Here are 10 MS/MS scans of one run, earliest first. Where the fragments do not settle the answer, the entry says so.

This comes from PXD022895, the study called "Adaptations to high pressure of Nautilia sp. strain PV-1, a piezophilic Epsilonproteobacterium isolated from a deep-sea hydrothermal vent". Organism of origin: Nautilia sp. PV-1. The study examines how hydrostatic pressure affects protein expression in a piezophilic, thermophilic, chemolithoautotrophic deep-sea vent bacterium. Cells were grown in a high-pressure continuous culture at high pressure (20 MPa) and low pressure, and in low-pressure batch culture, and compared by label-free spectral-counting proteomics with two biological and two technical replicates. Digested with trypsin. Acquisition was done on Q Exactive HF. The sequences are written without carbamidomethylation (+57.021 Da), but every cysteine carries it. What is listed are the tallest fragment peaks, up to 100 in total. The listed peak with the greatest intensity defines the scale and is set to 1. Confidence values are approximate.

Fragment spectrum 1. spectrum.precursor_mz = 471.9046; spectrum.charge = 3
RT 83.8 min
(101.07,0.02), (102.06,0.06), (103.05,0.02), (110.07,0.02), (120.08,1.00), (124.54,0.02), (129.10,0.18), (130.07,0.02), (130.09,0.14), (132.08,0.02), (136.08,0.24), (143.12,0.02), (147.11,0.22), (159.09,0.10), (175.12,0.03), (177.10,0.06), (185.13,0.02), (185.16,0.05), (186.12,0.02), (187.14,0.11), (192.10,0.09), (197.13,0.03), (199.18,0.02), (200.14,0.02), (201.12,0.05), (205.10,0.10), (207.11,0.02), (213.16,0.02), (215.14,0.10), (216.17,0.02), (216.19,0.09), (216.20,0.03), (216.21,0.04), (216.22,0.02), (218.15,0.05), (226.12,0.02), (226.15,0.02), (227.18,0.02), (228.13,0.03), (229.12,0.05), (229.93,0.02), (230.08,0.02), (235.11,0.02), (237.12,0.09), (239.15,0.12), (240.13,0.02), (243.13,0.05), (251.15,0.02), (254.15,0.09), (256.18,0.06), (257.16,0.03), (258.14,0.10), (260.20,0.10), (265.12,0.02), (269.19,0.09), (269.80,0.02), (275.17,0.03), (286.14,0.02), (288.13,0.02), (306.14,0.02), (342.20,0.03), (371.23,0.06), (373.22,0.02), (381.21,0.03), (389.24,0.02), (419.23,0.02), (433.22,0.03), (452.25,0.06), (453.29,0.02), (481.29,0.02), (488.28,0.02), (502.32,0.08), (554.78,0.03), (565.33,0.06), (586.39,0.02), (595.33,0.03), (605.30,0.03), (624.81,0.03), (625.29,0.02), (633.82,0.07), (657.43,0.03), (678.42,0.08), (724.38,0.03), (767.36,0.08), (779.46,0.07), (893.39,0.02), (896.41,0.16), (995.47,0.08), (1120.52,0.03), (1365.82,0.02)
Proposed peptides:
- FGTLVEAADNVQK plus a sodium ion in place of a proton (+21.982 Da), site not determined - probable
Peak annotations: 101.07 = imm Q, 102.06 = imm E, 120.08 = imm F, 129.10 = y1-18, 130.09 = y1-17, 147.11 = y1, 177.10 = a2, 185.16 = internal LV-28, 187.14 = internal TL-28, 197.13 = internal TL-18, 200.14 = internal VQ-28, 201.12 = internal VE-28, 205.10 = b2, 213.16 = internal LV, 215.14 = internal TL, 228.13 = internal VQ, 229.12 = internal VE, 257.16 = y2-18, 258.14 = y2-17, 275.17 = y2, 288.13 = b3-18, 306.14 = b3, 342.20 = internal LVE, 371.23 = internal GTLV, 419.23 = b4, 488.28 = y4, 554.78 = y10^2+, 605.30 = y11^2+, 624.81 = y12-18^2+, 625.29 = y5, 633.82 = y12^2+, 767.36 = y7, 896.41 = y8, 995.47 = y9

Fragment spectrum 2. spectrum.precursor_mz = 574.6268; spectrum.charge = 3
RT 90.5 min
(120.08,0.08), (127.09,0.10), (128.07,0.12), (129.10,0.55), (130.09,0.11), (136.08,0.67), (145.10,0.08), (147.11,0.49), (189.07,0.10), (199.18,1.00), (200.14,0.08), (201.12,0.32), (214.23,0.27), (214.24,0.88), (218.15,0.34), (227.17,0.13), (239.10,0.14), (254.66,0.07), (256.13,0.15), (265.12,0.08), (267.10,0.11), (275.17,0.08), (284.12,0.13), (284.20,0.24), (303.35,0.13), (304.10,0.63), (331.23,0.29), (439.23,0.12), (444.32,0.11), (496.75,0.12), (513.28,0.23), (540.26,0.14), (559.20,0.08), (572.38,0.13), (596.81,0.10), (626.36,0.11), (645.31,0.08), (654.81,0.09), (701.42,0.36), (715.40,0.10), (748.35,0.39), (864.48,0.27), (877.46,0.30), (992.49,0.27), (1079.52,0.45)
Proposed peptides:
- LLGMDLSN(deam)GGHLTHGAK - secure
Peak annotations: 129.10 = y1-18, 130.09 = y1-17, 147.11 = y1, 189.07 = internal GM, 199.18 = a2, 200.14 = y2-18, 201.12 = y2-17, 218.15 = y2, 227.17 = b2, 275.17 = y3, 284.20 = b3, 304.10 = internal GMD, 439.23 = y9^2+, 496.75 = y10^2+, 513.28 = y5, 540.26 = y11^2+, 596.81 = y12^2+, 626.36 = y6, 645.31 = y13-18^2+, 748.35 = y15^2+, 877.46 = y9, 992.49 = y10, 1079.52 = y11

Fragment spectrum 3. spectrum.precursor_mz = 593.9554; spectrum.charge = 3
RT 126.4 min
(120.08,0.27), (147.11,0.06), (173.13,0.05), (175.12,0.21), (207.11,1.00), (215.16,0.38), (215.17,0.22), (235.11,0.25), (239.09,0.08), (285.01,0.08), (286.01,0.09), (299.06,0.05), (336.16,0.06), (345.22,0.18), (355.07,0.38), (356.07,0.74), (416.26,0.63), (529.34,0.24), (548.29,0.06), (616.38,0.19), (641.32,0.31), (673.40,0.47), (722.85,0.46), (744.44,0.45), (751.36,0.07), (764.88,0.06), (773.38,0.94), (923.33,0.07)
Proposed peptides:
- SFTYGEDTLAGSIAAVR plus a sodium ion in place of a proton (+21.982 Da), site not determined - probable
Peak annotations: 120.08 = imm F, 175.12 = y1, 207.11 = a2, 235.11 = b2, 336.16 = b3, 345.22 = y3, 416.26 = y4, 529.34 = y5, 548.29 = y11^2+, 616.38 = y6, 641.32 = y13^2+, 673.40 = y7, 722.85 = y14^2+, 744.44 = y8, 773.38 = y15^2+, 923.33 = b8

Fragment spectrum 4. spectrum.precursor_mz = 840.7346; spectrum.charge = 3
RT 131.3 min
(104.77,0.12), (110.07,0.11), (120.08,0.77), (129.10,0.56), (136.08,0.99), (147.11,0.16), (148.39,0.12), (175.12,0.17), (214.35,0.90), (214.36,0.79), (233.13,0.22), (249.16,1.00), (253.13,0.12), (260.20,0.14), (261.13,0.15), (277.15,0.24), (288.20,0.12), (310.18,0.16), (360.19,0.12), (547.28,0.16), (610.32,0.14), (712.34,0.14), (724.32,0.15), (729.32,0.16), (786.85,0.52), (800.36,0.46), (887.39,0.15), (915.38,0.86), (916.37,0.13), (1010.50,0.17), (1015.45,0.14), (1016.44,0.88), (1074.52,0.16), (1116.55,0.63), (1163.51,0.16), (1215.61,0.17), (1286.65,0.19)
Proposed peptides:
- YIAGVFAHADAVAAFTN(deam)ASMNSYK - probable
Peak annotations: 110.07 = imm H, 120.08 = imm F, 129.10 = y1-18, 136.08 = imm Y, 147.11 = y1, 249.16 = a2, 277.15 = b2, 310.18 = y2, 729.32 = y6, 786.85 = y15-18^2+, 800.36 = y7, 915.38 = y8, 1016.44 = y9, 1116.55 = b11, 1163.51 = y10, 1215.61 = b12, 1286.65 = b13

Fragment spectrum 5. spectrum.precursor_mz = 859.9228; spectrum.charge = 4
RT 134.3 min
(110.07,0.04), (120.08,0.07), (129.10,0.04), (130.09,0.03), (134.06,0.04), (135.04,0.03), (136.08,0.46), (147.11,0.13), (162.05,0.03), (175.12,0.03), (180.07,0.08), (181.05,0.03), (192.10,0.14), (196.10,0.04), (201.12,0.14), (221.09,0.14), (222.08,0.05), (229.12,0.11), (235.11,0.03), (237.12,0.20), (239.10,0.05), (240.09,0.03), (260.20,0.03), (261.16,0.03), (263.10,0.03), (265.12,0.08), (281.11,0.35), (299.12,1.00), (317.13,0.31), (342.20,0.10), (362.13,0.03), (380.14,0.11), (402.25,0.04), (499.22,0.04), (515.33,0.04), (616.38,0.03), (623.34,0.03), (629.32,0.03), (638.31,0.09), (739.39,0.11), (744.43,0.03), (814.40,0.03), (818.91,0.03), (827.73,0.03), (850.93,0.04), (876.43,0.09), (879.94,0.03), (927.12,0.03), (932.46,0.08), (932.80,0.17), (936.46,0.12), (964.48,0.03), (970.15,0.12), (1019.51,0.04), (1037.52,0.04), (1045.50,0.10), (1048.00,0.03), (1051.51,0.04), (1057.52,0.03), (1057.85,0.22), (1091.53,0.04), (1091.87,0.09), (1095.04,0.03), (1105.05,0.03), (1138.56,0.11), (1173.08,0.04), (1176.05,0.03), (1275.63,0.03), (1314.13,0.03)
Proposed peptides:
- YTDFLAVGSHHITSDLSMALHTTPSEAEYIK picked at isotope +2 - probable
Peak annotations: 110.07 = imm H, 120.08 = imm F, 129.10 = y1-18, 130.09 = y1-17, 136.08 = imm Y, 147.11 = y1, 237.12 = a2, 260.20 = y2, 265.12 = b2, 362.13 = b3-18, 380.14 = b3, 623.34 = y5, 638.31 = y11^2+, 827.73 = y22^3+, 932.46 = y26^3+, 932.80 = y26^3+ 13C, 936.46 = y8, 970.15 = y27^3+, 1019.51 = y9-18, 1037.52 = y9, 1057.52 = y29^3+, 1057.85 = y29^3+ 13C, 1095.04 = y20-18^2+, 1138.56 = y10, 1275.63 = y11

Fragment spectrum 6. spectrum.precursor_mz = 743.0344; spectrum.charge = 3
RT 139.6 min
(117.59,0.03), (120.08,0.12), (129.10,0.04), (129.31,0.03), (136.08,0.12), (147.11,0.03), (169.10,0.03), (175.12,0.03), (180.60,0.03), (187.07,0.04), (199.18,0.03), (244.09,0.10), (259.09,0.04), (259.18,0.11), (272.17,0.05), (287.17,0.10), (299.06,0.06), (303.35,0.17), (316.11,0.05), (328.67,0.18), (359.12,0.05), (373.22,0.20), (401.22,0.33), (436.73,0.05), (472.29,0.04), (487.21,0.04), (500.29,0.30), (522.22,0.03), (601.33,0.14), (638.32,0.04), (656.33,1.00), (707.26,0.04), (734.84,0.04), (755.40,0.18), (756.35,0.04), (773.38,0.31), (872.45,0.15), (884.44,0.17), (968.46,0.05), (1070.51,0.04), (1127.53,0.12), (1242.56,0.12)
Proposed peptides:
- (+26)-IFNVTGDVIDGGEEVPADTPR - probable
Peak annotations: 120.08 = imm F, 169.10 = internal PA, 175.12 = y1, 187.07 = internal GE, 244.09 = internal GGE, 259.09 = internal EE, 259.18 = a2, 272.17 = y2, 287.17 = b2, 316.11 = internal GEE, 328.67 = y6^2+, 359.12 = internal DGGE, 373.22 = y3, 401.22 = b3, 472.29 = a4, 500.29 = b4, 601.33 = b5, 638.32 = y6-18, 656.33 = y6, 755.40 = y7, 756.35 = b7-17, 773.38 = b7, 872.45 = b8, 884.44 = y8, 1070.51 = y10, 1127.53 = y11, 1242.56 = y12

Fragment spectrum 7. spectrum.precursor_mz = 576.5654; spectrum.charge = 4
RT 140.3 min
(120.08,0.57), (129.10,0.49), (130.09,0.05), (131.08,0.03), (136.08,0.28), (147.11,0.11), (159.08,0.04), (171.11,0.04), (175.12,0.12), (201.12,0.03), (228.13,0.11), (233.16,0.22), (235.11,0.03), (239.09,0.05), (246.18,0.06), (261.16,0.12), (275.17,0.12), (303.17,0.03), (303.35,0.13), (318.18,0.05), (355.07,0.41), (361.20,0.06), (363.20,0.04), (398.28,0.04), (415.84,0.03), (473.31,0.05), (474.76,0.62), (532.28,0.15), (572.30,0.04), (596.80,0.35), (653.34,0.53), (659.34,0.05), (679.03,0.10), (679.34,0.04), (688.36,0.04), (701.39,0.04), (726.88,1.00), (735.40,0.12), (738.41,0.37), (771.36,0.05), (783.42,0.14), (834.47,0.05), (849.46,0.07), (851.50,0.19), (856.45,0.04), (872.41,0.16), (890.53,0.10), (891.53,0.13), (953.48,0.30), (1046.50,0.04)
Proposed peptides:
- LGVKPENIFIEDLRED(me)FVR - uncertain
- LGVKPENIFIEDLRE(me)DFVR - outside chance
The doubt is over which residue is modified.
Peak annotations (top candidate): 120.08 = imm F, 171.11 = b2, 175.12 = y1, 228.13 = internal NI, 233.16 = internal IF-28, 261.16 = internal IF, 361.20 = b7-17^2+, 398.28 = b4, 474.76 = y7^2+, 532.28 = y8^2+, 596.80 = y9^2+, 653.34 = y10^2+, 679.34 = y5, 726.88 = y11^2+, 738.41 = b7, 783.42 = y12^2+, 834.47 = b8-17, 851.50 = b8, 953.48 = y15^2+

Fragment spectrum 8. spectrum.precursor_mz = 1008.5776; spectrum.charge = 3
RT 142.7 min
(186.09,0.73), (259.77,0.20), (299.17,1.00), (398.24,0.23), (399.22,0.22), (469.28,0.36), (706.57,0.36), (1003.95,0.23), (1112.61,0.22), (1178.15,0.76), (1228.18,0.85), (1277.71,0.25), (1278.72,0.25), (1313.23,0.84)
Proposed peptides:
- ANLVAVVSDSTAVLGLGTLKPVAGKPVMEGK picked at isotope +2 - uncertain
Peak annotations: 186.09 = b2, 299.17 = b3, 398.24 = b4, 469.28 = b5, 1112.61 = y11, 1178.15 = y24^2+

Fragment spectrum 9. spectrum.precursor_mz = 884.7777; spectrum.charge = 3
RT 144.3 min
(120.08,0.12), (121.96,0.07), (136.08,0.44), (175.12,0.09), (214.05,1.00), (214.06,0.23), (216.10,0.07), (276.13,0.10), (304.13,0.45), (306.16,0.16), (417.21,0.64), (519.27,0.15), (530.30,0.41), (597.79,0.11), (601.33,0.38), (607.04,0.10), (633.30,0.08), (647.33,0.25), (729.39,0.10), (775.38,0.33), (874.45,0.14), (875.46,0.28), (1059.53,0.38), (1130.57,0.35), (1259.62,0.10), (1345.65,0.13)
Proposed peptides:
- (+26)-YNLLAQSGSYALSQANAVQQNVMR - probable
Peak annotations: 136.08 = imm Y, 175.12 = y1, 216.10 = internal QS, 276.13 = a2, 304.13 = b2, 306.16 = y2, 417.21 = b3, 519.27 = y4, 530.30 = b4, 601.33 = b5, 647.33 = y5, 729.39 = b6, 775.38 = y6, 874.45 = y7, 1059.53 = y9, 1130.57 = y10, 1345.65 = y12

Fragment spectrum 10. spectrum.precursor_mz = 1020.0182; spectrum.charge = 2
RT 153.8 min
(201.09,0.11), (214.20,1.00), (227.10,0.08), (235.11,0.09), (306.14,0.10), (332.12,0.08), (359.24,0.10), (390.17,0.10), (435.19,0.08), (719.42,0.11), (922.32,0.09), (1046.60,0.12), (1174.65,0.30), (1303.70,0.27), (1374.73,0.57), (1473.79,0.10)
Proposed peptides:
- SFAEMVAEQN(deam)LVNFVALR - probable
Peak annotations: 201.09 = internal AE, 235.11 = b2, 306.14 = b3, 332.12 = internal AEM, 359.24 = y3, 435.19 = b4, 719.42 = y6, 1046.60 = y9, 1174.65 = y10, 1303.70 = y11, 1374.73 = y12, 1473.79 = y13